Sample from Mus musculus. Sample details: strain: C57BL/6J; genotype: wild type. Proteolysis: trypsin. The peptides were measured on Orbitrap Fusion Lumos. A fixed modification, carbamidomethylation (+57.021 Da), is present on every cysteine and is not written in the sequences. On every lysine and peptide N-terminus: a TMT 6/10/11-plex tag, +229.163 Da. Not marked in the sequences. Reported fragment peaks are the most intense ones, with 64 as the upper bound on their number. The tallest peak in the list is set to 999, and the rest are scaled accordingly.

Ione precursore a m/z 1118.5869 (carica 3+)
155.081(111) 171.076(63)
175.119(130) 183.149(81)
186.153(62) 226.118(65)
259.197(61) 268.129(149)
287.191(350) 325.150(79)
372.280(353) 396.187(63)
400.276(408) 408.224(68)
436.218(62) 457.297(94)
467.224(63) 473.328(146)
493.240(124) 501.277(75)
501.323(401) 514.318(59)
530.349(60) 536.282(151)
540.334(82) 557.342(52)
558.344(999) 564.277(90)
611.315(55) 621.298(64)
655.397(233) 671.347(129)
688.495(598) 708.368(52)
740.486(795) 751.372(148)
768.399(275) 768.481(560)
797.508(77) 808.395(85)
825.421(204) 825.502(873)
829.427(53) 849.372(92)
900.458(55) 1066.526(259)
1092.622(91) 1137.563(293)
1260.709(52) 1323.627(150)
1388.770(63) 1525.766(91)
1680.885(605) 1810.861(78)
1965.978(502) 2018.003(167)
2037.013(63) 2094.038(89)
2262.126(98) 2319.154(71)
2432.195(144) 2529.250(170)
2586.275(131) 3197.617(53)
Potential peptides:
#1 GLTGPIGPP(+15.99)GPAGAP(+15.99)GDKGEAGPSGPP(+15.99)GPTGAR: medium, 70%
#2 anything else: very low, 30%
Assignments:
155.081(111) [GP internal] 171.076(63) [P(+15.99)G internal]
175.119(130) [y1] 183.149(81) [n/a]
186.153(62) [n/a] 226.118(65) [GPA internal]
259.197(61) [a1] 268.129(149) [GPP(+15.99) internal]
287.191(350) [b1] 325.150(79) [GPP(+15.99)G internal]
372.280(353) [a2] 396.187(63) [P(+15.99)GPAG internal]
400.276(408) [b2] 408.224(68) [n/a]
436.218(62) [PP(+15.99)GPA internal] 457.297(94) [n/a]
467.224(63) [P(+15.99)GPAGA internal] 473.328(146) [a3]
493.240(124) [PP(+15.99)GPAG internal] 501.277(75) [y5]
501.323(401) [b3] 514.318(59) [n/a]
530.349(60) [a4] 536.282(151) [n/a]
540.334(82) [b4-18] 557.342(52) [n/a]
558.344(999) [b4] 564.277(90) [n/a]
611.315(55) [n/a] 621.298(64) [n/a]
655.397(233) [b5] 671.347(129) [y7]
688.495(598) [n/a] 708.368(52) [n/a]
740.486(795) [a6] 751.372(148) [y8-17]
768.399(275) [y8] 768.481(560) [b6]
797.508(77) [a7] 808.395(85) [y9-17]
825.421(204) [y9] 825.502(873) [b7]
829.427(53) [P(+15.99)GDKGE internal] 849.372(92) [n/a]
900.458(55) [n/a] 1066.526(259) [y12]
1092.622(91) [b10] 1137.563(293) [y13]
1260.709(52) [b12] 1323.627(150) [y15]
1388.770(63) [b14] 1525.766(91) [y32-17(2+)]
1680.885(605) [y16] 1810.861(78) [n/a]
1965.978(502) [y19] 2018.003(167) [n/a]
2037.013(63) [y20] 2094.038(89) [y21]
2262.126(98) [y23] 2319.154(71) [y24]
2432.195(144) [y25] 2529.250(170) [y26]
2586.275(131) [y27] 3197.617(53) [n/a]